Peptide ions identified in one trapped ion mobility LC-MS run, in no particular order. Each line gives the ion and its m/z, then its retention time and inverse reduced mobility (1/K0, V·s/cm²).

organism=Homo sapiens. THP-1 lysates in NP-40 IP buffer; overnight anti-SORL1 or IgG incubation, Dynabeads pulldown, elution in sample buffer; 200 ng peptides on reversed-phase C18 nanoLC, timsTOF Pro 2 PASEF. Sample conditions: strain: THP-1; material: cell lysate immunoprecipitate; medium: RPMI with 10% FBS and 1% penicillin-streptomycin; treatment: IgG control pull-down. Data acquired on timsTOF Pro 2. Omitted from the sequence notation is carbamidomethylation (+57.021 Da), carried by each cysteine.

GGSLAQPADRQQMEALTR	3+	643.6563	16.7	0.835
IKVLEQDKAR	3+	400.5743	7.5	0.732
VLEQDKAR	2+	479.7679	5.2	0.829
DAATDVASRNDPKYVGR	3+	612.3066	10.9	0.877
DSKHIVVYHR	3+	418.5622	6.8	0.727
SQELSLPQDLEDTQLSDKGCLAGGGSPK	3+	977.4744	27.7	1.042
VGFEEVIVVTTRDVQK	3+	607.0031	30.1	0.878
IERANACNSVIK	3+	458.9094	8.6	0.759
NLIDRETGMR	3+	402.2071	12.9	0.713
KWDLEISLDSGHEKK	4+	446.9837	21.0	0.757
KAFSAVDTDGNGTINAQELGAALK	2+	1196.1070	26.8	1.296
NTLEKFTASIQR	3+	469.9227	19.4	0.756
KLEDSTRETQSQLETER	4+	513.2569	10.1	0.819
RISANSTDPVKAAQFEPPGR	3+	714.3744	16.7	0.900
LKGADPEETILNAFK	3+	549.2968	31.3	0.789
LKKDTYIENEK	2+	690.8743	6.5	0.974
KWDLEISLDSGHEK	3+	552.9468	24.4	0.850
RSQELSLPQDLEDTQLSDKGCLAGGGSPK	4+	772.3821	25.4	1.001
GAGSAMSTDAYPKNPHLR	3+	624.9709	12.4	0.882
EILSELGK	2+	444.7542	18.3	0.788
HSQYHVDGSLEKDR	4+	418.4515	7.5	0.777
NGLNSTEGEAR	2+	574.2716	6.7	0.860
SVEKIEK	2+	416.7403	2.8	0.767
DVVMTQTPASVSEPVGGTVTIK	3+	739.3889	26.0	1.000
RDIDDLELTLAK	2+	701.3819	24.4	0.991
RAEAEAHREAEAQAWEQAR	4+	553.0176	9.7	0.829
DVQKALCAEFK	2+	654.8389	18.5	0.959
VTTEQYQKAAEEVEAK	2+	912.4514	15.9	1.159
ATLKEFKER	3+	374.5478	7.5	0.722
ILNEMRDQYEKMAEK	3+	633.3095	18.8	0.875
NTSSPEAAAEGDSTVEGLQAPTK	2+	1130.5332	18.1	1.191
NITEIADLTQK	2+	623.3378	22.3	0.906
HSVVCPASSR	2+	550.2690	6.1	0.859
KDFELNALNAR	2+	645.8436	18.6	0.957
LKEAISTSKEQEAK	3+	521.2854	6.5	0.811
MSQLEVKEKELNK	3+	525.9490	11.1	0.790
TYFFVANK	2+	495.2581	20.8	0.816
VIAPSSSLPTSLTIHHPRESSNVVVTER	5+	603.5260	22.3	0.920
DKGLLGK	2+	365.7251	7.4	0.717
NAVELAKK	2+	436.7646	6.3	0.784
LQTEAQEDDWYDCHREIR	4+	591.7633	16.7	0.832
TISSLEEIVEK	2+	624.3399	25.6	0.914
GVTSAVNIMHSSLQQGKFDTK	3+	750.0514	22.9	0.986
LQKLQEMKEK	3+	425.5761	7.2	0.721
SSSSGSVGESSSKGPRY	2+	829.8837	7.0	1.089
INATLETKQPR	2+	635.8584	9.5	0.968
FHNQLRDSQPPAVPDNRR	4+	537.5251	10.8	0.820
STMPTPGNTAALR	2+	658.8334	16.1	0.932